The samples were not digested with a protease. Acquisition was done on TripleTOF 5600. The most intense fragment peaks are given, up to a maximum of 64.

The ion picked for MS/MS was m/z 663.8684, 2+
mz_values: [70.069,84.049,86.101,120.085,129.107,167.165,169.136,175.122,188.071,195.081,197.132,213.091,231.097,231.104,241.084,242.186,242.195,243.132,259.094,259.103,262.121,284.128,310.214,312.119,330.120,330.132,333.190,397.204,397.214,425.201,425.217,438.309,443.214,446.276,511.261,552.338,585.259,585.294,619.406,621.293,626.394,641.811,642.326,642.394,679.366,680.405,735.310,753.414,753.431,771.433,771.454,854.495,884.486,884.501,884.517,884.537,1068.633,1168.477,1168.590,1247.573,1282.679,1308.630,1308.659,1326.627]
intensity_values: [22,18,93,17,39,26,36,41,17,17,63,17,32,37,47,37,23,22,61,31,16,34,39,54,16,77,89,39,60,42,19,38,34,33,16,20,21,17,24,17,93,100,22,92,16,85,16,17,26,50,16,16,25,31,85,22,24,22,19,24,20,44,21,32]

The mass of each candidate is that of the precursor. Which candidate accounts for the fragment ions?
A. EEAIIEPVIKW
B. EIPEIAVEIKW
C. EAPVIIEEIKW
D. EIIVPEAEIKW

A, peptide EEAIIEPVIKW.

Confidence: almost certain, 99%
Assigned peaks: 642.39 y5, 333.19 y2, 884.52 y7, 330.13 b3, 259.09 b2, 312.12 b3-H2O, 771.43 y6, 241.08 b2-H2O, 425.20 b4-H2O, 443.21 b4, 446.28 y3, 231.10 a2, 753.43 y6-H2O, 1068.63 y9